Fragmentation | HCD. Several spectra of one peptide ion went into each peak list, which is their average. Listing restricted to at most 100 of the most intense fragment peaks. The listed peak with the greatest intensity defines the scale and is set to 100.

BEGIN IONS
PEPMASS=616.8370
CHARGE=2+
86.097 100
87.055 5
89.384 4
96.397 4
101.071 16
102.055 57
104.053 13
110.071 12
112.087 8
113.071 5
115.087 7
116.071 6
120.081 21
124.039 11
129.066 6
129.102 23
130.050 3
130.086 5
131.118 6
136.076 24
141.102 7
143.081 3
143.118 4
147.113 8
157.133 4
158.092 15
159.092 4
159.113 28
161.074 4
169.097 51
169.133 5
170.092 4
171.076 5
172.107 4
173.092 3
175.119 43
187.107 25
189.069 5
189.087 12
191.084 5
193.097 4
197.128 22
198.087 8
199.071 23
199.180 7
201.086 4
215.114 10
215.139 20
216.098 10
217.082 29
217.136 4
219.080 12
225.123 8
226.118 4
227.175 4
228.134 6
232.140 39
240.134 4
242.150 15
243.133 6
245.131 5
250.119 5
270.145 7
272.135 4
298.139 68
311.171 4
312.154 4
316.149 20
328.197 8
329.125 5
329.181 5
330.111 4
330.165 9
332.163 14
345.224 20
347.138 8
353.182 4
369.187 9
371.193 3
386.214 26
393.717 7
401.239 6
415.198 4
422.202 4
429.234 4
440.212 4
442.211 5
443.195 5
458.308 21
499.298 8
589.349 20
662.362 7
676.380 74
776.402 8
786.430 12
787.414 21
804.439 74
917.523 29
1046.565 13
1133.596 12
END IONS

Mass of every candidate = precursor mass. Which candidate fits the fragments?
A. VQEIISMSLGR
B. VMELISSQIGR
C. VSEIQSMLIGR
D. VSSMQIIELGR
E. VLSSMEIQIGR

Choice C, VSEIQSMLIGR. Looking at matched b and y ions, we get 5 for A, 4 for B, 13 for C, 6 for D and 4 for E.

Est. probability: 99%
Annotation:
m/z 175.119: y1
m/z 232.140: y2
m/z 345.224: y3
m/z 458.308: y4
m/z 589.349: y5
m/z 676.380: y6
m/z 804.439: y7
m/z 917.523: y8
m/z 1046.565: y9
m/z 1133.596: y10
m/z 187.107: b2
m/z 316.149: b3
m/z 429.234: b4
m/z 158.092: y1-NH3
m/z 215.114: y2-NH3
m/z 328.197: y3-NH3
m/z 786.430: y7-H2O
m/z 787.414: y7-NH3
m/z 393.717: y7-H2O^2+
m/z 169.097: b2-H2O
m/z 298.139: b3-H2O
m/z 159.113: a2
m/z 401.239: a4
m/z 189.087: int(SE-CO)
m/z 191.084: int(SM-CO)
m/z 198.087: int(QS-H2O)
m/z 199.071: int(SE-H2O)
m/z 199.180: int(LI-CO)
m/z 215.139: int(EI-CO)
m/z 216.098: int(QS)
m/z 217.082: int(SE)
m/z 217.136: int(ML-CO)
m/z 219.080: int(SM)
m/z 225.123: int(EI-H2O)
m/z 227.175: int(LI)
m/z 242.150: int(IQ)
m/z 243.133: int(EI)
m/z 245.131: int(ML)
m/z 311.171: int(IQS-H2O)
m/z 312.154: int(SEI-H2O)
m/z 329.125: int(QSM-H2O)
m/z 329.181: int(IQS)
m/z 330.165: int(SEI)
m/z 332.163: int(SML)
m/z 347.138: int(QSM)
m/z 353.182: int(EIQ-H2O)
m/z 371.193: int(EIQ)
m/z 86.097: Imm-L/I
m/z 101.071: Imm-Q
m/z 102.055: Imm-E
m/z 104.053: Imm-M
m/z 112.087: Imm-R-NH3